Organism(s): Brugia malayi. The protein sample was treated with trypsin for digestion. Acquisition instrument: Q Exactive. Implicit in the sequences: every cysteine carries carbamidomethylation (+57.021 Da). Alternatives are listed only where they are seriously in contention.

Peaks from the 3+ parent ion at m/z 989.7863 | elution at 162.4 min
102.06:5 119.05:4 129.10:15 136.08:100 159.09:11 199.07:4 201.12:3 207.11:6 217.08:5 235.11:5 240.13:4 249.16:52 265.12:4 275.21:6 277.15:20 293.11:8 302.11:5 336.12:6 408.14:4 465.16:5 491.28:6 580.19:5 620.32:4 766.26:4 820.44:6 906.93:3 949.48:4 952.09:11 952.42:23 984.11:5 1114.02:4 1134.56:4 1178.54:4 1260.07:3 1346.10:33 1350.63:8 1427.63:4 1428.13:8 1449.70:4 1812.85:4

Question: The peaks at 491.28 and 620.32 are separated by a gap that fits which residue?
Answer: With a residue mass of 129.04, glutamate (E) matches the gap of 129.04.

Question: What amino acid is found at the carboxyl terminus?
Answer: Lysine, written K.

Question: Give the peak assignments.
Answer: immonium E 102.06; y1-18 129.10; immonium Y 136.08; immonium W 159.09; SE-18 internal 199.07; SL internal 201.12; AY-28 internal 207.11; SE internal 217.08; AY internal 235.11; a2 249.16; YE-28 internal 265.12; y2 275.21; b2 277.15; YE internal 293.11; DW internal 302.11; YN[+0.9840]G internal 336.12; YED internal 408.14; N[+0.9840]GYE internal 465.16; y4 491.28; y5 620.32; y7 820.44; y16^2+ 906.93; y8 949.48; y24^3+ 952.09; y24^3+ isotope 952.42; precursor-17^3+ 984.11; y19^2+ 1114.02; y10 1134.56; y20^2+ 1178.54; y21^2+ 1260.07; y23^2+ 1346.10; y12 1350.63; y24^2+ 1427.63; y24^2+ isotope 1428.13; y13 1449.70; y16 1812.85

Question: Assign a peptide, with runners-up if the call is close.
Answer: IYN[+0.9840]GYEDWIAYEVSENAESLESEKK
Confidence in the match: highly likely